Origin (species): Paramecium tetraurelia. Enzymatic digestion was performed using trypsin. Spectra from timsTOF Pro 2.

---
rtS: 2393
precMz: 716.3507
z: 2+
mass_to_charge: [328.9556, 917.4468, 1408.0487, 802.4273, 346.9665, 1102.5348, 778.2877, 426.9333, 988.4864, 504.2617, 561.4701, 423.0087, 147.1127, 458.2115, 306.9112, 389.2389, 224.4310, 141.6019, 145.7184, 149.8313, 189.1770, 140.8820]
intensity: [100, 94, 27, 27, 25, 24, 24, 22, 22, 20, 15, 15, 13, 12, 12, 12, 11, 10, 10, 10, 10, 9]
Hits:
1) LSENADANLDEIK (0.99)
Error: -1.4 ppm
Explained intensity: 40%
Measured neutral mass: 1430.687 Da
Assignments:
147.1127  y1
389.2389  y3
504.2617  y4
802.4273  y7
917.4468  y8
988.4864  y9
1102.5348  y10